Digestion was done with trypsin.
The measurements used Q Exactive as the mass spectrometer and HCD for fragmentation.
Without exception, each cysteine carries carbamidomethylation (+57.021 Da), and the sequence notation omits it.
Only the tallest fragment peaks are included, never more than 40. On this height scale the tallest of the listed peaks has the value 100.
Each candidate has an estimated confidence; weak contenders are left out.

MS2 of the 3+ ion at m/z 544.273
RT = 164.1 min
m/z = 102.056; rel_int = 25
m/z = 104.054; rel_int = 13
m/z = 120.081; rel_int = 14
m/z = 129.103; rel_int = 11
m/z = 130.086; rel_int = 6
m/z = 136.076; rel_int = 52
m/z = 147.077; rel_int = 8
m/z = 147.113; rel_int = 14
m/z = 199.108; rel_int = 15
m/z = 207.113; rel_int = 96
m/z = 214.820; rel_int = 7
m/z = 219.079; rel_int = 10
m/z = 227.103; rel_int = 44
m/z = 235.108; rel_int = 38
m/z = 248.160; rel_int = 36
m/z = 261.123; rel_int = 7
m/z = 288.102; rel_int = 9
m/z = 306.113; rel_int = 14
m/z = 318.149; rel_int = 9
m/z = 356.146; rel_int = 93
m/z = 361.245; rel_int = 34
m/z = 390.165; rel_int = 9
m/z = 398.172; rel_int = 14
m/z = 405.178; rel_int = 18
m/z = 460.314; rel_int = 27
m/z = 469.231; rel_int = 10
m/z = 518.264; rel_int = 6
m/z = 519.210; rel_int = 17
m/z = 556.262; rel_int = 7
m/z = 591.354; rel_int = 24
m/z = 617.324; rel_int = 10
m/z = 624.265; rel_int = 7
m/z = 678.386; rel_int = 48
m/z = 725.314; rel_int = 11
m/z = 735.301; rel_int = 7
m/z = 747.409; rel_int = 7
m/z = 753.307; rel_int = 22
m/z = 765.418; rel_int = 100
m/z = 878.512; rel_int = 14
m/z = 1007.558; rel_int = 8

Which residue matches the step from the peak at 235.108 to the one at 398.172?
For a gap of 163.064, the match is tyrosine (Y), with residue mass 163.063.

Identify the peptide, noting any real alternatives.
1. SFYPEEISSMVLTK (0.99)

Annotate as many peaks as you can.
147.113 is y1+, 248.160 is y2+, 361.245 is y3+, 460.314 is y4+, 591.354 is y5+, 678.386 is y6+, 765.418 is y7+, 617.324 is y11++, 235.108 is b2+, 398.172 is b3+, 624.265 is b5+, 753.307 is b6+, 129.103 is y1-H2O+, 130.086 is y1-NH3+, 747.409 is y7-H2O+, 735.301 is b6-H2O+, 207.113 is a2+, 725.314 is a6+, 199.108 is internal PE-CO, 219.079 is internal SM, 227.103 is internal PE, 261.123 is internal YP, 288.102 is internal SSM-H2O, 306.113 is internal SSM, 318.149 is internal SMV, 356.146 is internal PEE, 390.165 is internal YPE, 405.178 is internal SSMV, 469.231 is internal PEEI, 519.210 is internal YPEE, 556.262 is internal PEEIS, 102.056 is Imm-E, 104.054 is Imm-M, 120.081 is Imm-F, 136.076 is Imm-Y

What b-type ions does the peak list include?
b2, b3, b5 and b6.

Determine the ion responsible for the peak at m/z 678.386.
The peak at m/z 678.386 comes from y6+, that is, the last 6 residues (SMVLTK), charge 1+.

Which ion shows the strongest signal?
The peak at m/z 765.418 belongs to y7+, i.e. the last 7 residues (SSMVLTK), charge 1+.